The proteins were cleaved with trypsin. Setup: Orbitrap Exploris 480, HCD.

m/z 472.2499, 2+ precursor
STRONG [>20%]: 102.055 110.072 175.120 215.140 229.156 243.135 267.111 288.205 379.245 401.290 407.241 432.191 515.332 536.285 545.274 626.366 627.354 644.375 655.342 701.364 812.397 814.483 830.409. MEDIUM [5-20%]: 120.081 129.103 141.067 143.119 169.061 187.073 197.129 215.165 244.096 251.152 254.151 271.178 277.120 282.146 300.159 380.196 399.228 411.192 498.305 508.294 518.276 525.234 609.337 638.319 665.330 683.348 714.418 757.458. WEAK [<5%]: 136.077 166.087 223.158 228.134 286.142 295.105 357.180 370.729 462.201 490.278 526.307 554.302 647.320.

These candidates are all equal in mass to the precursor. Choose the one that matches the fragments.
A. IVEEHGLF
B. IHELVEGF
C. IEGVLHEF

IEGVLHEF, candidate C.

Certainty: 99%
Fragment assignments:
- y1 +F, 166.087
- y3 +HE, 432.191
- y4 +L, 545.274
- y6 +GV, 701.364
- y7 +E, 830.409
- b2 +IE, 243.135
- b3 +G, 300.159
- b4 +V, 399.228
- y2-H2O, 277.120
- y6-H2O, 683.348
- y7-H2O, 812.397
- b3-H2O, 282.146
- a2, 215.140
- int(EGV), 286.142
- int(LHE), 380.196
- int(GVLH), 407.241
- immonium E, 102.055
- immonium H, 110.072
- immonium F, 120.081